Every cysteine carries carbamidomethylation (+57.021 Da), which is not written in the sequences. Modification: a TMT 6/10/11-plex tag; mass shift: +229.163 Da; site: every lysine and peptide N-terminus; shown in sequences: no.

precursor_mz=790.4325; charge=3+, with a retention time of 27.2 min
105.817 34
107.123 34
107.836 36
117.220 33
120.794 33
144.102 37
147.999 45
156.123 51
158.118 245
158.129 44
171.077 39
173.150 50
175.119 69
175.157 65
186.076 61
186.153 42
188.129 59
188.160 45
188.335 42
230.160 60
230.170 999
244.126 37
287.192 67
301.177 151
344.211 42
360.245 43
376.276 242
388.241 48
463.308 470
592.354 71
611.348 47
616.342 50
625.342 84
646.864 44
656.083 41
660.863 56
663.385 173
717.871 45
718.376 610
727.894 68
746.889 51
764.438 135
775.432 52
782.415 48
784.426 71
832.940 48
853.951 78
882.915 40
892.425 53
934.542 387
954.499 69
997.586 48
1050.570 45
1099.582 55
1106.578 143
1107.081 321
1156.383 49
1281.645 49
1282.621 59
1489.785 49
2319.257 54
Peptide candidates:
  GTGGSESSKAN[+0.9840]GLTAESK, 0.99
Calculated mass: 2368.2690 Da
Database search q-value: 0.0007
Measured neutral mass: 2368.276 Da
Order taken from the database: G3-S8
Fragment matches: 230.170 -> tag ion, 718.376 -> b11++, 463.308 -> y2, 934.542 -> y7, 376.276 -> y1, 663.385 -> y4, 764.438 -> y5, 625.342 -> b9++, 853.951 -> b14++, 784.426 -> parent-H2O+++, 592.354 -> y3, 954.499 -> y15-NH3++, 287.192 -> b1, 660.863 -> b10++, 892.425 -> b8, 746.889 -> b12++, 616.342 -> b9-H2O++, 388.241 -> b2, 360.245 -> a2

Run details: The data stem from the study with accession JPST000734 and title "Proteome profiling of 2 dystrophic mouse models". The material is from Mus musculus. Recorded for this sample: strain: C57BL/6 background; material: tibialis anterior muscle; health: mixed: healthy and Duchenne muscular dystrophy models; time: 16 weeks of age; multiplexed genotypes: wild type, mdx, mdx52 (3 mice each); fraction: IEF fraction 60. Protease used: trypsin. Data were collected with HCD fragmentation on Q Exactive.